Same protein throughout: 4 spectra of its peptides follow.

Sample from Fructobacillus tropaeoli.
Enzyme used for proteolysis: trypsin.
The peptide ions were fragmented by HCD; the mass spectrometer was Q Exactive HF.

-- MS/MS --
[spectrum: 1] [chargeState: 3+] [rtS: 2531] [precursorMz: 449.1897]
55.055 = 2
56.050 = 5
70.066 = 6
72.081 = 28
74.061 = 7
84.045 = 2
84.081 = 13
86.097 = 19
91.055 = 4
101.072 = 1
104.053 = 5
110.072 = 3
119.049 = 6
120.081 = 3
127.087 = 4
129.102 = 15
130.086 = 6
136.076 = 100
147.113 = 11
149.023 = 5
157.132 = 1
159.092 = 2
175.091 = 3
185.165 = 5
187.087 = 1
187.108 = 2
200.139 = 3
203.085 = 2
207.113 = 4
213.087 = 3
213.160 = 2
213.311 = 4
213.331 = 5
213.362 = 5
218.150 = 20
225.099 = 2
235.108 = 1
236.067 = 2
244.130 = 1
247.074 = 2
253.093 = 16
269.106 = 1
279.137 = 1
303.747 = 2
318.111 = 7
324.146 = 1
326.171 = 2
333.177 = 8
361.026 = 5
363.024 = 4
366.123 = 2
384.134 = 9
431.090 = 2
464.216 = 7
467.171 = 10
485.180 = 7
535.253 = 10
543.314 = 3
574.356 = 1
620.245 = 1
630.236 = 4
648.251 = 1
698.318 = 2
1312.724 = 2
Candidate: DHMTYYAMDAK 99%
Peaks accounted for: y1 (147.11), y1²⁺ (74.06), y2 (218.15), y3 (333.18), y4 (464.22), y5 (535.25), y6 (698.32), b2 (253.09), b3 (384.13), b4 (485.18), b5 (648.25), y1-H2O (129.10), y1-NH3 (130.09), y2-H2O (200.14), b3-H2O (366.12), b4-H2O (467.17), b5-H2O (630.24), a2 (225.10), int AM-CO (175.09), int AM (203.09), int YA-CO (207.11), int YA (235.11), int MD (247.07), int HM (269.11), int AMD (318.11), Imm-K-NH3 (84.08), Imm-M (104.05), Imm-H (110.07), Imm-Y (136.08)

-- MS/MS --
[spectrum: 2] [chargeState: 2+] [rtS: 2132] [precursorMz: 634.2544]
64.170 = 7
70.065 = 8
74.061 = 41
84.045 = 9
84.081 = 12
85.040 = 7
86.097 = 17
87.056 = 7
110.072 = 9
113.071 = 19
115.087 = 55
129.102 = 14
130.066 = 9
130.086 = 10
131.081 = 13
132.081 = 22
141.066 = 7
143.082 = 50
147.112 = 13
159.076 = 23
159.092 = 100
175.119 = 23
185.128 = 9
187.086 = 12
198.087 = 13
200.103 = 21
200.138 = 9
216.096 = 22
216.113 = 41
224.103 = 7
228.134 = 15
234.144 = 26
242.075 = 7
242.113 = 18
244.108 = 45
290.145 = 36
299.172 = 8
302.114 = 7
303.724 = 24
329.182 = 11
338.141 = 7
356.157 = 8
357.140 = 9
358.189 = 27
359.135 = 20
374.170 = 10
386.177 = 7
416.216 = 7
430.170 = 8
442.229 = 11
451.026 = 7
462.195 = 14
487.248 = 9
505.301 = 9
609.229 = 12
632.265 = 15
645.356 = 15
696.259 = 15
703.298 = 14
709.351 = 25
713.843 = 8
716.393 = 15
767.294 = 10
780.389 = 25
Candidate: AAGWDASM(ox)GDDR 99%
Peaks accounted for: y1 (175.12), y2 (290.15), y4 (462.20), y5 (609.23), y6 (696.26), y7 (767.29), b2 (143.08), b3 (200.10), b4 (386.18), y6-CH4SO (632.27), y7-CH4SO (703.30), a2 (115.09), a4 (358.19), int GWD (359.14), int AGWD (430.17), Imm-W (159.09)

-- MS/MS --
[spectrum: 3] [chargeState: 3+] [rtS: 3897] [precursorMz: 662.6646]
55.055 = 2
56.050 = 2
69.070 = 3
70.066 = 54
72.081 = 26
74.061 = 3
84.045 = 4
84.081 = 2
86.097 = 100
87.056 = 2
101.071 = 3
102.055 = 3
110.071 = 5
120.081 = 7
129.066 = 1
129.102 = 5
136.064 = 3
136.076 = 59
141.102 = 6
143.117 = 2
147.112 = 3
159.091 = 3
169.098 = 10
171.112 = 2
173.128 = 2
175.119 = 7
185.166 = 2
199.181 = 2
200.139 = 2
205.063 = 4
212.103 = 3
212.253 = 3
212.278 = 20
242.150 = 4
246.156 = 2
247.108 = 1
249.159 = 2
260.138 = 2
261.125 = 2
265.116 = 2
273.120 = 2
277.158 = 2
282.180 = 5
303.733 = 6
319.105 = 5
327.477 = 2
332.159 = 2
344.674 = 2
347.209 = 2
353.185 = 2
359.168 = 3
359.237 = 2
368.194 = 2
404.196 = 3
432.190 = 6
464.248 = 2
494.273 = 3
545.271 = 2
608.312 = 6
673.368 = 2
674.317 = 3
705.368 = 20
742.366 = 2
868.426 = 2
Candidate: M(ox)GNLIEYPAIYPNFTAR 99%
Peaks accounted for: y1 (175.12), y2 (246.16), y3 (347.21), y4 (494.27), y5 (608.31), y6 (705.37), y6²⁺ (353.19), y7 (868.43), b2 (205.06), b3 (319.11), b4 (432.19), b5 (545.27), b6 (674.32), y6-NH3²⁺ (344.67), b4-CH4SO (368.19), a4 (404.20), int PA-CO (141.10), int PA (169.10), int PN (212.10), int YP (261.13), int PAI (282.18), int YPA (332.16), int PNF (359.17), Imm-P (70.07), Imm-T (74.06), Imm-E-H2O (84.05), Imm-L/I (86.10), Imm-N (87.06), Imm-E (102.06), Imm-F (120.08), Imm-Y (136.08)

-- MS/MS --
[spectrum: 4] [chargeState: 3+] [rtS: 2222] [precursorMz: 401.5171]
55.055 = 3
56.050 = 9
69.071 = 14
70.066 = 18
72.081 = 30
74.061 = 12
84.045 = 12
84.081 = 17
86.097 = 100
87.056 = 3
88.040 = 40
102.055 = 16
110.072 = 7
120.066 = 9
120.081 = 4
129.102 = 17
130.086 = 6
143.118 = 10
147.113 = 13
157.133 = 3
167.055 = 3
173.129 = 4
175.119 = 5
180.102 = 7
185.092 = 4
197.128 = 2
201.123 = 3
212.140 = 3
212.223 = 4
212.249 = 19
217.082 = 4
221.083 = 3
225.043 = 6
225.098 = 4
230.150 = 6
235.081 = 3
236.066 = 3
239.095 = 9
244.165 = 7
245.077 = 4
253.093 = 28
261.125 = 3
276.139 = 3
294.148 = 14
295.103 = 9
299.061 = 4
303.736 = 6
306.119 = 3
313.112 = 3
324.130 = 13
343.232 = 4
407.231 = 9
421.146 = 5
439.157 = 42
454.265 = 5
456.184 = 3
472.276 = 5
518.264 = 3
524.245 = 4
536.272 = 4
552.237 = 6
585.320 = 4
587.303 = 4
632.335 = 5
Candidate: DHADIDELM(ox)K 99%
Peaks accounted for: y1 (147.11), y1²⁺ (74.06), y2 (294.15), y3 (407.23), y4 (536.27), b2 (253.09), b3 (324.13), b4 (439.16), b5 (552.24), y1-H2O (129.10), y1-NH3 (130.09), y2-CH4SO (230.15), y2-H2O (276.14), y3-CH4SO (343.23), y4-CH4SO (472.28), y4-H2O (518.26), y5-CH4SO (587.30), b2-H2O (235.08), b3-H2O (306.12), b4-H2O (421.15), a1 (88.04), a2 (225.10), a5 (524.25), int DE-CO (217.08), int DE (245.08), int LM(ox) (261.13), Imm-E-H2O (84.05), Imm-K-NH3 (84.08), Imm-L/I (86.10), Imm-E (102.06), Imm-H (110.07)

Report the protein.
ABC transporter ATP-binding protein (FTRO_0070210, A0A3F3HC81).

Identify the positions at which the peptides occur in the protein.
MGNLIEYPAIYPNFTAR (78-94), DHMTYYAMDAK (95-105), DHADIDELMK (106-115), AAGWDASMGDDR (242-253).

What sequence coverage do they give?
Covered residues: 50/303 (17%).